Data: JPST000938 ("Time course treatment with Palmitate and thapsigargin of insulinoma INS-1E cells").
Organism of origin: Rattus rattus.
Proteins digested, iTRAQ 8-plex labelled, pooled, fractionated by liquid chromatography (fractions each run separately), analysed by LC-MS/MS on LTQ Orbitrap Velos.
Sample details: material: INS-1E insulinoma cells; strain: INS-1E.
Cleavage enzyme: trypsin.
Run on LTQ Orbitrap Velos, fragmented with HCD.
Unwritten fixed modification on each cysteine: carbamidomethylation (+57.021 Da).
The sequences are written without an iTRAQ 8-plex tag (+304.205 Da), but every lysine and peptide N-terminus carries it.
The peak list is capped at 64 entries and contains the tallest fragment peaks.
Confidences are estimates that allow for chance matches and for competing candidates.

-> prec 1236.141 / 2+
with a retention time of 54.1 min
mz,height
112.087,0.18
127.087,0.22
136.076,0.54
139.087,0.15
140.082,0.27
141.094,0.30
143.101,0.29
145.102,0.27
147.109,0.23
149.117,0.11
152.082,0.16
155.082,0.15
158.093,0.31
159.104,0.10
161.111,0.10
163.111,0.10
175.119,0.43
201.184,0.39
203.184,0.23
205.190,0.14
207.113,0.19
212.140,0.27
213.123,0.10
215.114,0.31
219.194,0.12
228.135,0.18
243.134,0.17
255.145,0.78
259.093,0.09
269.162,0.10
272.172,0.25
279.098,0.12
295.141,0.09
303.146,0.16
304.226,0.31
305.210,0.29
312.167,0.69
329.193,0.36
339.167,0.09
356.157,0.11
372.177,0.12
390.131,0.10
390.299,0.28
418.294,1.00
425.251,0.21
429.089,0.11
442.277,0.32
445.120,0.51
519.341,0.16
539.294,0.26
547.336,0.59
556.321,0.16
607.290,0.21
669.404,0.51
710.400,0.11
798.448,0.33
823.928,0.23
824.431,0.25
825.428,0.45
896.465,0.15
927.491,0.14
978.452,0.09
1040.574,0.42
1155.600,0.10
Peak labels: y1 +R (175.119), y2 +P (272.172), y3 +G (329.193), y4 +L (442.277), y5 +N (556.321), y6 +L (669.404), y7 +E (798.448), y8 +E (927.491), y9 +L (1040.574), y10 +D (1155.600), y14(2+) (823.928), b1 +I (418.294), b2 +E (547.336), b3 +Y (710.400), b4 +D (825.428), b5 +A (896.465), y1-NH3 (158.093), y2-NH3 (255.145), y3-NH3 (312.167), y4-NH3 (425.251), y5-NH3 (539.294), a1 (390.299), a2 (519.341), int GP-CO (127.087), int GP (155.082), int LN (228.135), int LE (243.134), int EE (259.093), int YD (279.098), int LEE (372.177), Imm-R-NH3 (112.087), Imm-Y (136.076), cleaved tag (305.210), y14(2+) isotope (824.431)
Call: IEYDAYRTDLEELNLGPR [0.99]
Molecular formula: C102[13C]7H171N28[15N]O36 | Backbone bonds with an ion: 15 of 17 | Source protein: Arfaptin-1 (Arfip1, Q9JHU5) | Residues: 258-275 | Order not fixed by the main ion series: Y6-T8